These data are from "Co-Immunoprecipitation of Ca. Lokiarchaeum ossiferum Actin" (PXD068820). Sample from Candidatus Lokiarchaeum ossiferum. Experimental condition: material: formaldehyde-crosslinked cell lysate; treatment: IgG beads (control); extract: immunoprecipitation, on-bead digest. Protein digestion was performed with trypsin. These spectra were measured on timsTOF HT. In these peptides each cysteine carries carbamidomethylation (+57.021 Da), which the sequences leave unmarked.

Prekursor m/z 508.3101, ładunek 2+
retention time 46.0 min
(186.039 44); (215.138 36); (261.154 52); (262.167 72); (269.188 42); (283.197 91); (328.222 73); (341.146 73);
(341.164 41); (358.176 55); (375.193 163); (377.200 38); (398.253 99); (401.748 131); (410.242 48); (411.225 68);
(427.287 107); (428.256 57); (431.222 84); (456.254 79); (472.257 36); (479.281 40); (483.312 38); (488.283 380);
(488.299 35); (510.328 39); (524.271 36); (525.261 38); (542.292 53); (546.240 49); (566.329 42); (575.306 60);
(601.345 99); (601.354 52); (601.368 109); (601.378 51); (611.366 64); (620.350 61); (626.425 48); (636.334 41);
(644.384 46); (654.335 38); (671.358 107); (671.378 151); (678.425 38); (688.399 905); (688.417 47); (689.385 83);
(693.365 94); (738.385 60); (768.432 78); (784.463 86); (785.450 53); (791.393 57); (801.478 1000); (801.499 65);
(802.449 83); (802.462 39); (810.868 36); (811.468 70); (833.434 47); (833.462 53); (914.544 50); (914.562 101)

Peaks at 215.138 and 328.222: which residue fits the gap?
The two peaks differ by 113.084; this matches leucine or isoleucine (L/I), residue mass 113.084.

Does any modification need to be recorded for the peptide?
Modifications to report: none.

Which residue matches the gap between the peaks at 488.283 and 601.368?
The spacing of 113.085 matches leucine or isoleucine (L/I), whose residue mass is 113.084.

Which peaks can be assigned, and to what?
y2 at 261.15 | y4 at 488.28 | y5 at 601.37 | y6 at 688.40 | y7 at 801.48 | y8 at 914.56 | b2 at 215.14 | b3 at 328.22 | y6-NH3 at 671.38 | y7-NH3 at 784.46 | b5-H2O at 510.33 | internal-IISI at 427.29

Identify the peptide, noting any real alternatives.
1) TIISINLNK	fairly confident

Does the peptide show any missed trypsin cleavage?
None present.

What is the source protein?
Polysaccharide biosynthesis protein (NEF87_004264, A0ABY6HWS5), residues 151 to 159.

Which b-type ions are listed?
b2 and b3.

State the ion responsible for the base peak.
Ion: y7. m/z: 801.478. Corresponds to the last 7 residues (ISINLNK), charge 1+.